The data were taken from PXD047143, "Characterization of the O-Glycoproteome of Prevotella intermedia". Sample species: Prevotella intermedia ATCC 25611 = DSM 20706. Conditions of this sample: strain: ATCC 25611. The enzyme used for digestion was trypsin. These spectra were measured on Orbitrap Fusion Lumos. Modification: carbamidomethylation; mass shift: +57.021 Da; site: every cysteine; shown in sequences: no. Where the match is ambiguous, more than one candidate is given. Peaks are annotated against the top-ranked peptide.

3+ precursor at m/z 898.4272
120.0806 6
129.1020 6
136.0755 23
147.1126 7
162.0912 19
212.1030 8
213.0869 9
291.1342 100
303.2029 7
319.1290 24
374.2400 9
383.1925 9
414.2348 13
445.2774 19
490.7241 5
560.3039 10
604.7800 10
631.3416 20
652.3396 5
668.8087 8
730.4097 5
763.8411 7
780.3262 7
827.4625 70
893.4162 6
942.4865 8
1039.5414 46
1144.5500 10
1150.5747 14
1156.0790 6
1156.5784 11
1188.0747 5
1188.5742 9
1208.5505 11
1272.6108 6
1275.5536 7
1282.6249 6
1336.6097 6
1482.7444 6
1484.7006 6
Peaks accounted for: y1 +K (147.1126), y3 +GV (303.2029), y4 +A (374.2400), y5 +A (445.2774), y6 +D (560.3039), y7 +A (631.3416), y8 +V (730.4097), y9 +P (827.4625), y9²⁺ (414.2348), y10 +D (942.4865), y11 +P (1039.5414), y13 +DQ (1282.6249), y15 +SL (1482.7444), y22²⁺ (1188.0747), b2 +(+26)-EY (319.1290), b12²⁺ (763.8411), y1-H2O (129.1020), y12-NH3 (1150.5747), y22-CH4SO²⁺ (1156.0790), a2 (291.1342), PN internal (212.1030), PD internal (213.0869), DPVA internal (383.1925), PNFHM(ox)H internal (780.3262), Imm-F (120.0806), Imm-Y (136.0755), y22-CH4SO²⁺ isotope (1156.5784), y22²⁺ isotope (1188.5742)
Peptide call: (+26)-EYPNFHM(ox)HLSLDQPDPVADAAGVK
Confidence: leaning, 80%